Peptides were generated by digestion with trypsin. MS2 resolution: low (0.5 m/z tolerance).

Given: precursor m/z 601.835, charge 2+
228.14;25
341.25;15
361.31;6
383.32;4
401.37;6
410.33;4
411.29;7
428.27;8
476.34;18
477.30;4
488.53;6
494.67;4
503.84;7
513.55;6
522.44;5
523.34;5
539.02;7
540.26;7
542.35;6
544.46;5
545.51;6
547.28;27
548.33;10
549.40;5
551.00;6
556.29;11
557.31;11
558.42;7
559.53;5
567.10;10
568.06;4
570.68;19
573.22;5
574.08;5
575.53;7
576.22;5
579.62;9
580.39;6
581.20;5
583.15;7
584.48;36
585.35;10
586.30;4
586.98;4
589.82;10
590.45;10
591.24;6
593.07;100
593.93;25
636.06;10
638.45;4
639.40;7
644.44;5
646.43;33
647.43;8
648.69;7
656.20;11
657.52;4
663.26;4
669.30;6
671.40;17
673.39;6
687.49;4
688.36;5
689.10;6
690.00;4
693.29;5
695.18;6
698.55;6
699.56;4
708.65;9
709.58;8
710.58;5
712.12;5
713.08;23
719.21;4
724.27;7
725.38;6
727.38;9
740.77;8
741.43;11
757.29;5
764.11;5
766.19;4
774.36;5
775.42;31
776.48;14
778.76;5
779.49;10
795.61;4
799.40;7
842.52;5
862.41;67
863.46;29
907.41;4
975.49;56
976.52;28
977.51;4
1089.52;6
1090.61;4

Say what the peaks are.
593.07 = precursor-H2O++, 862.41 = y8, 975.49 = y9, 646.43 = y6, 775.42 = y7, 863.46 = y8 13C, 976.52 = y9 13C, 547.28 = y5, 228.14 = b2, 476.34 = y4, 341.25 = b3, 776.48 = y7 13C, 557.31 = b5, 548.33 = y5 13C, 727.38 = b7, 647.43 = y6 13C, 428.27 = b4, 639.40 = b6-NH3, 540.26 = b5-NH3, 411.29 = b4-NH3, 1089.52 = y10, 361.31 = y3, 842.52 = b8, 477.30 = y4 13C, 1090.61 = y10 13C, 638.45 = b6-H2O, 410.33 = b4-H2O

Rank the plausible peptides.
* INLSEVADTLK - very strong, 99%